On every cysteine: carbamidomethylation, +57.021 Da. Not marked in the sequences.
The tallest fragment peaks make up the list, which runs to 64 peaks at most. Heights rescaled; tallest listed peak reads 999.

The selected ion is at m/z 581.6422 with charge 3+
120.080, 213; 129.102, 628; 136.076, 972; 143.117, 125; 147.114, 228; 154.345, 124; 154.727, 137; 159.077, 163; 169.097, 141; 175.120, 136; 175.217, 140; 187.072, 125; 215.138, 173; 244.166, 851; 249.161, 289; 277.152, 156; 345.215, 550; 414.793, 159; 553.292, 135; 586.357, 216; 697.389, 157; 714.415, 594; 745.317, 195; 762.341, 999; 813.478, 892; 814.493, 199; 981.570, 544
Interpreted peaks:
147.114 → y1
244.166 → y2
345.215 → y3
586.357 → y5
714.415 → y6
813.478 → y7
981.570 → y9
277.152 → b2
762.341 → b6
129.102 → y1-18
697.389 → y6-17
745.317 → b6-17
249.161 → a2
169.097 → int(PA)
215.138 → int(LT)
136.076 → immonium Y
Candidates:
#1 LYDQQNPAVQQLTPK (99%)
Mods: none; Calculated monoisotopic mass: 1741.8999 Da; Bonds covered: 8 of 14; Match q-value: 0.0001

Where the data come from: The origin of the sample is Verticillium dahliae JR2. The sample: strain: JR2; material: mycelium; medium: potato dextrose medium; time: 72 h growth; extract: GFP-Trap affinity pull-down. Proteins were cut into peptides with trypsin. Tandem mass spectra were obtained on Q Exactive HF. The software merged each recognised isotope cluster into one peak at charge 1.